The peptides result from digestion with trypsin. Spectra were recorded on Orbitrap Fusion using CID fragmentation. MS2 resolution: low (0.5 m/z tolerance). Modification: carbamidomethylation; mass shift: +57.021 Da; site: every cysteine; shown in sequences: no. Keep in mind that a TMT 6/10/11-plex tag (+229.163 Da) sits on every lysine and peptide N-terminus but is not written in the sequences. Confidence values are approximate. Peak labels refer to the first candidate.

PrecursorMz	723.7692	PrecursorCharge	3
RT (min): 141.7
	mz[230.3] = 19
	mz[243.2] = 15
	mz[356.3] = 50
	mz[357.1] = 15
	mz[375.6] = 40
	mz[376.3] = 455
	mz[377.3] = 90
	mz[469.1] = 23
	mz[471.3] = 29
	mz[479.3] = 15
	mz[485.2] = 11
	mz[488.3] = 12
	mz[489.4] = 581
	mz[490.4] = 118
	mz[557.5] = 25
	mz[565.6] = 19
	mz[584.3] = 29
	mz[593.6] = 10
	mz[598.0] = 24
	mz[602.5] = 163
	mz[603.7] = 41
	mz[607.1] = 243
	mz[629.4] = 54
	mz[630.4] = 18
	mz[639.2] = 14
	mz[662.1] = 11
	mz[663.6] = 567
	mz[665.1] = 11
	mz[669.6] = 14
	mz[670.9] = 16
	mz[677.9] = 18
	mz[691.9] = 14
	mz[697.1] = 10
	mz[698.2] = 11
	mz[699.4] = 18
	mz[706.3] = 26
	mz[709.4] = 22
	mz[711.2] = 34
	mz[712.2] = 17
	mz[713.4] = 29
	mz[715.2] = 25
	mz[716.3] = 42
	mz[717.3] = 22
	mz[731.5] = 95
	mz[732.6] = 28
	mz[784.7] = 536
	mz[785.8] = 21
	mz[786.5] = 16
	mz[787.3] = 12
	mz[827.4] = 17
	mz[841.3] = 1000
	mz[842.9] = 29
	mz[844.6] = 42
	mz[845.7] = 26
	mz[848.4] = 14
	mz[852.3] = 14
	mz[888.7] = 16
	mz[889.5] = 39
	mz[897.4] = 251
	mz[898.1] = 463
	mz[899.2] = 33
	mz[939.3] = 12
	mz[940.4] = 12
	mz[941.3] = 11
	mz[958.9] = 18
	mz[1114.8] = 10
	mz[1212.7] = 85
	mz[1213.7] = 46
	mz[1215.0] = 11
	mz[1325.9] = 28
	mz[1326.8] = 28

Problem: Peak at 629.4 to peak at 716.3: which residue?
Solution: The gap amounts to 86.9; the matching residue is serine (S) at residue mass 87.0.

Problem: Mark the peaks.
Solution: y1 376.3, y2 489.4, y3 602.5, y4 731.5, y5 844.6, b4 629.4, b5 716.3, b10 1212.7, b10^2 607.1, b11^2 663.6, b13^2 784.7, b14^2 841.3, b15^2 897.4, b10-18^2 598.0, y1 M+1 377.3, y2 M+1 490.4, b4 M+1 630.4, b5 M+1 717.3, y4 M+1 732.6, y5 M+1 845.7, b10 M+1 1213.7

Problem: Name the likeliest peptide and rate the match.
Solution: TQGLSPQDGVILEIIK
P(correct): 99%
Competing matches: none found